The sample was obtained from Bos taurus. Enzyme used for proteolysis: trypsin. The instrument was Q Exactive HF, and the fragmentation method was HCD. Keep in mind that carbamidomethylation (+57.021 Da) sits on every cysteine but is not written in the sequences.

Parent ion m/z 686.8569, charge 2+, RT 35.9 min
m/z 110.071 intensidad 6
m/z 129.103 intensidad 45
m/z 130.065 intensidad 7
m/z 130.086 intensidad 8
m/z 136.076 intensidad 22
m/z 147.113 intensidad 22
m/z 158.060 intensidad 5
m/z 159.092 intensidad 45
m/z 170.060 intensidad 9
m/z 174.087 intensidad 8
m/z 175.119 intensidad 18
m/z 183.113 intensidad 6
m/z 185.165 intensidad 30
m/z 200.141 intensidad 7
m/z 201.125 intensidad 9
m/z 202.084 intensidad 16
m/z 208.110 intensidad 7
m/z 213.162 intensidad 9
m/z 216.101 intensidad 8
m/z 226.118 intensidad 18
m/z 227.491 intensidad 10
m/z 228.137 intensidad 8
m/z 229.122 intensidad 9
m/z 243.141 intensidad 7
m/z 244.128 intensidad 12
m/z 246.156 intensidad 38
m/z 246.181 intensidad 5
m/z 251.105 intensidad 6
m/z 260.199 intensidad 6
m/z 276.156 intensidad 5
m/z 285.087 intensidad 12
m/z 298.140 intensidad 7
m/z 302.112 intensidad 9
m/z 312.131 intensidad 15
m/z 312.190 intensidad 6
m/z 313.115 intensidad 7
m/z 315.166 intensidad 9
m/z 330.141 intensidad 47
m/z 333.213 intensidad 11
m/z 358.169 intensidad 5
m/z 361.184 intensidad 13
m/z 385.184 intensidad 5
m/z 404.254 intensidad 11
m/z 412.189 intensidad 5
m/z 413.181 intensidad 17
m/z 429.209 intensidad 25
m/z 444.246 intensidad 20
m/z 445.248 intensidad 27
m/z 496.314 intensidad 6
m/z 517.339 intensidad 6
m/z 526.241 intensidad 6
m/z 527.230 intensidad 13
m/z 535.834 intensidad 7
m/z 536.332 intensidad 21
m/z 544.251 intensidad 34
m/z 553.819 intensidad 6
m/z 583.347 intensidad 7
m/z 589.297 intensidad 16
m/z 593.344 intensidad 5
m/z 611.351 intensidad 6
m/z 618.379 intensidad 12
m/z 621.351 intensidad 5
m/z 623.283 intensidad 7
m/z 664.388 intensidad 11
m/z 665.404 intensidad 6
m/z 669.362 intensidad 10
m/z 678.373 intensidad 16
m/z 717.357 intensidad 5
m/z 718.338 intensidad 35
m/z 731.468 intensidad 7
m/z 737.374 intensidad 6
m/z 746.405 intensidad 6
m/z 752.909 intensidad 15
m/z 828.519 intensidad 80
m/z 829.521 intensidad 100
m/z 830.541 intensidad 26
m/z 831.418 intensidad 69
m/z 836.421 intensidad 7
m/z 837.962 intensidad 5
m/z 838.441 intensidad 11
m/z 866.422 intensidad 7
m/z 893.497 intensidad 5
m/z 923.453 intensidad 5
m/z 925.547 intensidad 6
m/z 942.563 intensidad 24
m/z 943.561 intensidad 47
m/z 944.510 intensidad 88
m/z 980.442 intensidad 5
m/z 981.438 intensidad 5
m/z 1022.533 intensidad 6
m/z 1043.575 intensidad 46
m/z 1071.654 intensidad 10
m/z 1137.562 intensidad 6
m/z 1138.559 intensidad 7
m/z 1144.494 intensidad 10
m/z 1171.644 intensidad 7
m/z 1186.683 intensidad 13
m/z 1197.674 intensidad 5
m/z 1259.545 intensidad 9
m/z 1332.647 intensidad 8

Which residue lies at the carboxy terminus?
That is arginine (R).

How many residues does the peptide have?
12 residues.

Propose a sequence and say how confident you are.
1) NSQVILEIDN[Deamidated]AR (prob. 0.99)

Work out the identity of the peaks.
944.510 y8
831.418 y7
330.141 b3
1043.575 y9
246.156 y2
718.338 y6
429.209 b4
175.119 y1
589.297 y5
202.084 b2
312.131 b3-H2O
361.184 y3
315.166 int. SQV
174.087 a2
313.115 b3-NH3
1171.644 y10
412.189 b4-NH3

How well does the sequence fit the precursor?
By calculation the m/z is 686.8570, which means an error of -0.1 ppm.